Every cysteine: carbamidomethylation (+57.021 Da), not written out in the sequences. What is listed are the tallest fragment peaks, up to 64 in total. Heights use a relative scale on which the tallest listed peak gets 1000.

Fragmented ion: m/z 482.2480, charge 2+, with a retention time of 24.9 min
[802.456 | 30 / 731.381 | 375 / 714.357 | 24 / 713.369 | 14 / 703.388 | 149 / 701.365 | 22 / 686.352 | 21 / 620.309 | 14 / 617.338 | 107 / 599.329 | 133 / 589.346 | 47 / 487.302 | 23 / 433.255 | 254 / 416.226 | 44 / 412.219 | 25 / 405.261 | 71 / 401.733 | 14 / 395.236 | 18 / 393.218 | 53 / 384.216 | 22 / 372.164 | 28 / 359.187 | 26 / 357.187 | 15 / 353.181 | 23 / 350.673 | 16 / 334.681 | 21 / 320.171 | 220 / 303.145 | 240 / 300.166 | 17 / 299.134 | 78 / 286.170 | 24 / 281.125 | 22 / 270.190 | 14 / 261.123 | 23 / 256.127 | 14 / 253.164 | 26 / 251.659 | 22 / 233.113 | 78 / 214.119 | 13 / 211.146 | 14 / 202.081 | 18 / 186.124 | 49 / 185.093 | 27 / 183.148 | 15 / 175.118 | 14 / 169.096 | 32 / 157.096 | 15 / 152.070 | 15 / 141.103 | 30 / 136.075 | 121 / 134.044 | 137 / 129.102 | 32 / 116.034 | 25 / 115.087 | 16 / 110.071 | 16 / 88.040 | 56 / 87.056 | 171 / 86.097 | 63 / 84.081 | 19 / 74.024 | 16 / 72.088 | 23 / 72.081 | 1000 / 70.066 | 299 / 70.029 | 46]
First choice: YRLPSNVD
P(correct): 98%
Alternative assignments: n/a
Monoisotopic mass: 962.4821 Da; Error: -0.7 ppm; Share of listed intensity explained: 84%; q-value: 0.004; Protein: Alpha-crystallin A chain (Cryaa, P24622); Position in protein: 141-148; Taxon: Mus musculus; Neutral mass: 962.481 Da
Fragment assignments: 70.07 [imm P], 72.08 [imm V], 86.10 [imm L/I], 87.06 [imm N], 88.04 [imm D], 116.03 [y1-H2O], 134.04 [y1], 136.08 [imm Y], 157.10 [internal PS-CO], 185.09 [internal PS], 186.12 [internal NV-CO], 202.08 [internal SN], 214.12 [internal NV], 233.11 [y2], 270.19 [internal RL], 281.13 [internal PSN-H2O], 299.13 [internal PSN], 300.17 [b5-H2O²⁺], 303.15 [b2-NH3], 320.17 [b2], 357.19 [b6-H2O²⁺], 405.26 [a3], 412.22 [internal LPSN], 416.23 [b3-NH3], 433.26 [b3], 589.35 [a5], 599.33 [b5-H2O], 617.34 [b5], 703.39 [a6], 713.37 [b6-H2O], 714.36 [b6-NH3], 731.38 [b6]

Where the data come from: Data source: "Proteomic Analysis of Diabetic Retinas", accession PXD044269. Sample species: Mus musculus. The study asks how diabetes changes the retinal proteome and O-glycoproteome in mice. Retinas from streptozotocin-induced diabetic and vehicle-treated control mice were taken 12 weeks after injection and analysed by global GeLC-MS/MS proteomics, with a separate O-glycan enriched workflow. The sample: strain: C57BL/6J; material: retina; extract: global proteome (no glycan enrichment). The peptides result from digestion with trypsin. Instrument: LTQ Orbitrap Velos (fragmentation by HCD).